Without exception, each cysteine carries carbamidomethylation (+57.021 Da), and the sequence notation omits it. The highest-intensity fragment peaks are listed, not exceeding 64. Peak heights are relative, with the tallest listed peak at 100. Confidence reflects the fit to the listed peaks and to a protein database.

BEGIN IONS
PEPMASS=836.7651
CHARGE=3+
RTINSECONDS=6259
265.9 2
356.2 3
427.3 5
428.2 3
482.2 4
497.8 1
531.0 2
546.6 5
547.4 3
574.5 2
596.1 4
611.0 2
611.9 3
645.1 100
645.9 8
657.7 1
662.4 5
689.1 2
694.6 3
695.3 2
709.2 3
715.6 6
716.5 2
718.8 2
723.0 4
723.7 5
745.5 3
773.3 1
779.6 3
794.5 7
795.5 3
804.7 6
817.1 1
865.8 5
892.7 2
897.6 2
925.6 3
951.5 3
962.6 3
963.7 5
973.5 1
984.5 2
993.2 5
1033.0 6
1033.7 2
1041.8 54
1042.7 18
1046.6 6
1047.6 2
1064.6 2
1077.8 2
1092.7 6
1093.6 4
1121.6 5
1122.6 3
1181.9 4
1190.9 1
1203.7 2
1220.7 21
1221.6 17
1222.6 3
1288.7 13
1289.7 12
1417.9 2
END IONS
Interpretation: [-17.0265]-QFPAPPASATLGVPVS[+79.9663]PLPATEGLK
Reliability: confident, 99%
Competing matches: none
Formula: C113H179N26O36P; Calculated monoisotopic mass: 2507.2713 Da; Explained intensity: 65%; Backbone bonds with an ion: 10 of 24; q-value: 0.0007; Taxon: Mus musculus; Neutral mass: 2507.273 Da
Identified fragments: 356.2 (b3); 427.3 (b4); 611.0 (b13++); 645.1 (y12++); 694.6 (y13++); 715.6 (y7); 716.5 (y7 13C); 723.0 (y14++); 925.6 (y9); 951.5 (b10); 1041.8 (y21++); 1046.6 (b11-H2O); 1064.6 (b11); 1092.7 (y10); 1121.6 (b12); 1122.6 (b12 13C); 1181.9 (b24++); 1220.7 (b13); 1221.6 (b13 13C); 1288.7 (y12); 1289.7 (y12 13C)

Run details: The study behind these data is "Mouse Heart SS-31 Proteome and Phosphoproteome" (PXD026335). organism=Mus musculus. Hearts ground in liquid nitrogen, lysed in 8 M urea, reduced, alkylated and trypsin-digested, then desalted on tC18. Phosphopeptides enriched by Fe-IMAC; nanoLC C18 90 min gradient on an Orbitrap Velos, top-20 CID data-dependent acquisition. The sample: material: heart; extract: phosphopeptide enrichment (Fe-IMAC); method: LTQ Orbitrap Velos, CID ion trap MS/MS. Digested with trypsin. For these spectra the fragmentation method was CID. Fragment tolerance: 0.5 m/z.